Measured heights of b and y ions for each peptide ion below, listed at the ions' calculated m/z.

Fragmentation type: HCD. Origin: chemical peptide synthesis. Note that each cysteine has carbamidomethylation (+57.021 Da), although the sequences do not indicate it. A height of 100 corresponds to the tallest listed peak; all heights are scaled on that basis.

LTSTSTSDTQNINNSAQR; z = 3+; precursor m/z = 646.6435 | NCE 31
<pre>
175.119 | 10% = y1
215.139 | 15% = b2
303.178 | 6% = y2
374.215 | 11% = y3
403.219 | 2% = b4
461.247 | 17% = y4
575.290 | 28% = y5
689.333 | 100% = y6
793.357 | 3% = b8
802.417 | 17% = y7
916.460 | 21% = y8
1022.464 | 3% = b10
1044.518 | 2% = y9
</pre>

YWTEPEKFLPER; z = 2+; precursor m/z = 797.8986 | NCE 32
<pre>
175.119 | 16% = y1
350.150 | 45% = b2
395.235 | 2% = y6(2+)
401.214 | 23% = y3
451.198 | 13% = b3
508.282 | 30% = y8(2+)
514.298 | 13% = y4
572.803 | 4% = y9(2+)
580.240 | 3% = b4
623.327 | 13% = y10(2+)
661.367 | 20% = y5
716.367 | 12% = y11(2+)
789.462 | 17% = y6
918.504 | 6% = y7
1015.557 | 100% = y8
1081.499 | 1% = b8
1144.600 | 17% = y9
1194.583 | 2% = b9
1245.647 | 45% = y10
1431.727 | 2% = y11
</pre>

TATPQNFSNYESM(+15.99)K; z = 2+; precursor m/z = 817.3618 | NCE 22
<pre>
173.092 | 4% = b2
274.140 | 5% = b3
381.180 | 3% = y3
510.223 | 2% = y4
673.286 | 1% = y5
680.796 | 100% = y11(2+)
731.319 | 33% = y12(2+)
760.362 | 2% = b7
787.329 | 1% = y6
874.361 | 6% = y7
1021.430 | 3% = y8
1135.472 | 5% = y9
1263.531 | 1% = y10
1360.584 | 11% = y11
</pre>

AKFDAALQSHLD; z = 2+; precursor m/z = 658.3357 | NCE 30
<pre>
200.139 | 100% = b2
247.129 | 11% = y2
347.208 | 34% = b3
384.188 | 34% = y3
462.235 | 27% = b4
471.220 | 47% = y4
533.272 | 12% = b5
535.275 | 33% = b10(2+)
591.817 | 18% = b11(2+)
599.278 | 29% = y5
604.309 | 13% = b6
622.817 | 28% = y11(2+)
712.362 | 30% = y6
717.393 | 10% = b7
783.400 | 29% = y7
845.452 | 10% = b8
854.437 | 34% = y8
932.484 | 11% = b9
969.464 | 46% = y9
1069.542 | 8% = b10
1116.532 | 96% = y10
</pre>

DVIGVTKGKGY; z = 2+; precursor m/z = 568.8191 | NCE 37
<pre>
182.081 | 11% = y1
215.103 | 99% = b2
239.103 | 10% = y2
327.184 | 7% = y6(2+)
328.187 | 10% = b3
357.213 | 4% = b7(2+)
367.198 | 16% = y3
376.719 | 6% = y7(2+)
385.208 | 20% = b4
405.229 | 28% = y8(2+)
424.219 | 37% = y4
461.771 | 25% = y9(2+)
484.277 | 2% = b5
552.314 | 40% = y5
653.362 | 64% = y6
752.430 | 16% = y7
770.441 | 1% = b8
809.452 | 100% = y8
922.536 | 27% = y9
</pre>

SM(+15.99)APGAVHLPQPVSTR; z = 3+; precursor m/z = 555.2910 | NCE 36
<pre>
175.119 | 4% = y1
235.075 | 46% = b2
280.164 | 1% = y5(2+)
306.112 | 10% = b3
363.199 | 4% = y3
392.719 | 3% = y7(2+)
517.791 | 4% = y9(2+)
559.320 | 29% = y5
630.292 | 2% = b7
631.354 | 2% = y12(2+)
679.881 | 14% = y13(2+)
687.378 | 3% = y6
715.399 | 5% = y14(2+)
784.431 | 100% = y7
897.515 | 20% = y8
1034.574 | 19% = y9
1133.643 | 2% = y10
1261.701 | 2% = y12
</pre>

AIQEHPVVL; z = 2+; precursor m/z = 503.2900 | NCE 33
<pre>
132.102 | 64% = y1
185.128 | 57% = b2
231.170 | 47% = y2
313.187 | 10% = b3
388.208 | 11% = b7(2+)
427.292 | 36% = y4
442.230 | 6% = b4
564.350 | 14% = y5
579.289 | 55% = b5
676.341 | 23% = b6
693.393 | 10% = y6
775.410 | 100% = b7
821.452 | 53% = y7
874.478 | 41% = b8
934.536 | 3% = y8
</pre>

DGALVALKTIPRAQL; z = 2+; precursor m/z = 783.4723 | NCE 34
<pre>
132.102 | 1% = y1
173.056 | 9% = b2
244.093 | 82% = b3
357.177 | 58% = b4
456.245 | 25% = b5
463.793 | 6% = y8(2+)
487.299 | 2% = y4
520.335 | 2% = y9(2+)
527.282 | 26% = b6
555.853 | 7% = y10(2+)
584.352 | 48% = y5
605.388 | 10% = y11(2+)
640.366 | 6% = b7
661.930 | 6% = y12(2+)
697.436 | 24% = y6
717.925 | 2% = b14(2+)
725.959 | 5% = y14(2+)
798.483 | 83% = y7
869.509 | 5% = b9
926.578 | 77% = y8
982.593 | 2% = b10
1039.662 | 55% = y9
1110.699 | 100% = y10
1209.768 | 30% = y11
1322.852 | 2% = y12
</pre>

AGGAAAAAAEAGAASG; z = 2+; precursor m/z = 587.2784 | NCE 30
<pre>
163.071 | 100% = y2
186.087 | 23% = b3
234.108 | 20% = y3
257.124 | 34% = b4
328.162 | 52% = b5
399.199 | 45% = b6
470.236 | 24% = b7
541.273 | 37% = b8
612.310 | 17% = b9
741.353 | 28% = b10
812.390 | 16% = b11
869.411 | 60% = b12
940.448 | 43% = b13
</pre>

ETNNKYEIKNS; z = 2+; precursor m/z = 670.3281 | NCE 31
<pre>
220.093 | 93% = y2
231.098 | 15% = b2
348.188 | 99% = y3
459.183 | 14% = b4
461.272 | 38% = y4
555.283 | 18% = y9(2+)
560.785 | 13% = b9(2+)
587.278 | 18% = b5
590.314 | 17% = y5
605.807 | 30% = y10(2+)
617.807 | 72% = b10(2+)
750.342 | 37% = b6
753.378 | 40% = y6
879.384 | 71% = b7
992.468 | 100% = b8
1109.559 | 16% = y9
1120.563 | 18% = b9
</pre>